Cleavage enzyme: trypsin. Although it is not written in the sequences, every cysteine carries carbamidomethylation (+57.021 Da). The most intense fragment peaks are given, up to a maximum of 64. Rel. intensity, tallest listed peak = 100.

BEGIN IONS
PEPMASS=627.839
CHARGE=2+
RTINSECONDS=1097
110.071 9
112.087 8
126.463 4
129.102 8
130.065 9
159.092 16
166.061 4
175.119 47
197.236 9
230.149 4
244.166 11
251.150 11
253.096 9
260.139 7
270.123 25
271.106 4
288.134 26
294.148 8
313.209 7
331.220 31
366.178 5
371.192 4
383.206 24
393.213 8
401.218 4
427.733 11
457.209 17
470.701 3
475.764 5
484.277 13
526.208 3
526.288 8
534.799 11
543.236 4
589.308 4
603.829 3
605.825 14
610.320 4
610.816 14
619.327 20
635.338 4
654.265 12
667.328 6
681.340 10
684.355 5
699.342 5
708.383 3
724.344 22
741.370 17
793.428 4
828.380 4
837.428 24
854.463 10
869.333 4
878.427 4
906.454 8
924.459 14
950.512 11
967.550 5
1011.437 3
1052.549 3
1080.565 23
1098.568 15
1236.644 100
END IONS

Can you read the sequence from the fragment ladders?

The precursor appears at m/z 627.839 with charge 2+; its neutral mass is 1253.663 Da.

y-ion ladder, read starting at the C-terminus, from H2O plus a proton (19.018):
y1 175.119: +156.101 = R
y2 331.220: +156.101 = R
y(n) 684.355: +353.135 = a gap (residues unknown)
y(n) 741.370: +57.015 = G
y(n) 854.463: +113.093 = L/I
y(n) 967.550: +113.087 = L/I
Whole peptide (MH+) minus the last y ion: 287.12 = possibly T + W

Stepping through the b ions from the N-terminus, beginning from a proton (1.007):
b2 288.134: +287.127 = possibly M + R, or T + W
b3 401.218: +113.084 = L/I
b(n) 708.383: +307.165 = a gap (residues unknown)
b(n) 924.459: +216.076 = possibly D + T, or E + S
b(n) 1080.565: +156.106 = R
How far from the last b ion to MH+ minus water? 156.10 = R

The complement of y 684.355 lies 137.06 from b 708.383: H

What the steps support is [gap 287.127]LLGH[gap 216.076]RR; they leave the rest open. I and L are not distinguished.

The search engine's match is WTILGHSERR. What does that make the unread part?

Gap 287.127 -> WT (287.127)
Gap 216.076 -> SE (216.075)
Whole peptide: calculated 1253.663 Da, measured 1253.663.

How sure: 99%
Peak labels: 110.07 -> Imm-H; 112.09 -> Imm-R-NH3; 159.09 -> Imm-W; 175.12 -> y1; 260.14 -> a2; 270.12 -> b2-H2O; 288.13 -> b2; 313.21 -> y2-H2O; 331.22 -> y2; 371.19 -> y6 2+; 383.21 -> b3-H2O; 401.22 -> b3; 427.73 -> y7 2+; 475.76 -> y8-NH3 2+; 484.28 -> y8 2+; 526.29 -> y9-NH3 2+; 534.80 -> y9 2+; 619.33 -> precursor-NH3 2+; 667.33 -> y5-NH3; 684.36 -> y5; 708.38 -> b6; 724.34 -> y6-NH3; 741.37 -> y6; 837.43 -> y7-NH3; 854.46 -> y7; 906.45 -> b8-H2O; 924.46 -> b8; 950.51 -> y8-NH3; 967.55 -> y8; 1080.57 -> b9
Likely interfering peptide: IHDCQTNANEEIYM(ox)K (3+, m/z 627.94): 251.15 -> b2; 294.15 -> y2; 366.18 -> b3; 457.21 -> y3; 526.21 -> b4; 654.27 -> b5; 699.34 -> y5; 828.38 -> y6